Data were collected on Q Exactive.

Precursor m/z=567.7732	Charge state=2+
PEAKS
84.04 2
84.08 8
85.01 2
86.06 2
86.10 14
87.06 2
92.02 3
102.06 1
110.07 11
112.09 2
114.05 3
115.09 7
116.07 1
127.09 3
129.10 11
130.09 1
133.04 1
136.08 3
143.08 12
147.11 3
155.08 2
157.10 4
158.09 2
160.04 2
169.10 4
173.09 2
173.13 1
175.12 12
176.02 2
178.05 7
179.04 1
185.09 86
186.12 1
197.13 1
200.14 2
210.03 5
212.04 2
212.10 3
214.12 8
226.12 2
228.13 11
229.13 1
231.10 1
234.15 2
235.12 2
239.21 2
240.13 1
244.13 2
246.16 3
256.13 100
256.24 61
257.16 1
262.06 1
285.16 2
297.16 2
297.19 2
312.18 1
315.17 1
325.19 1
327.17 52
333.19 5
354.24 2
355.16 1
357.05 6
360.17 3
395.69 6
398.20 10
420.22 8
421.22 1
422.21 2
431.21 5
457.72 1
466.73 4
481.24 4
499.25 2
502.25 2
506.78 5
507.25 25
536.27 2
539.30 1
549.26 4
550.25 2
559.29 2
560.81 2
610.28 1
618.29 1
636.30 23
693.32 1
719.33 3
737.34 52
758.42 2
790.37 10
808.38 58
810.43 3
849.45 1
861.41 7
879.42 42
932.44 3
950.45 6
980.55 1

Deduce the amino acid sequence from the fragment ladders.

Precursor neutral mass is 1133.532 Da (m/z 567.7732, charge state 2+).

Beginning at water plus a proton (19.018), read the y ions from the C-terminus:
y1 175.12: +156.10 = R
y2 246.16: +71.04 = A
y3 333.19: +87.03 = S
y4 420.22: +87.03 = S
y5 507.25: +87.03 = S
y6 636.30: +129.05 = E
y7 737.34: +101.04 = T
y8 808.38: +71.04 = A
y9 879.42: +71.04 = A
y10 950.45: +71.03 = A
Last y ion to MH+: 184.09 = a gap (could be P + S, in either order)

The b series goes from the N-terminus, and its starting value is a proton (1.007):
b1 114.05: +113.04 = A with the terminal +42.01
b2 185.09: +71.04 = A
b3 256.13: +71.04 = A
b4 327.17: +71.04 = A
b5 398.20: +71.03 = A
b6 499.25: +101.05 = T

The matched peptide is [Acetyl]-AAAAATESSSAR, calculated mass 1133.531 Da.

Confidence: 0.99
Fragment assignments: {"256.13": "b3", "185.09": "b2", "808.38": "y8", "737.34": "y7", "327.17": "b4", "879.42": "y9", "507.25": "y5", "636.30": "y6", "175.12": "y1", "143.08": "int(AA)", "228.13": "a3", "398.20": "b5", "790.37": "y8-18", "420.22": "y4", "214.12": "int(AAA)", "115.09": "int(AA-28)", "861.41": "y9-18", "395.69": "y8-18^2+", "950.45": "y10", "333.19": "y3", "431.21": "y9-18^2+", "466.73": "y10-18^2+", "481.24": "b6-18", "157.10": "a2", "114.05": "b1", "246.16": "y2", "360.17": "y7-18^2+", "719.33": "y7-18", "932.44": "y10-18", "112.09": "immonium R-17", "155.08": "int(AT-18)", "226.12": "int(AAT-18)", "158.09": "y1-17", "84.04": "immonium E-18", "499.25": "b6", "86.06": "a1", "173.09": "int(AT)", "502.25": "y11-18^2+", "244.13": "int(AAT)", "285.16": "int(AAAA)", "618.29": "y6-18", "315.17": "int(AAAT)", "102.06": "immonium E", "610.28": "b7-18", "231.10": "int(TE)", "229.13": "y2-17", "421.22": "y4 13C"}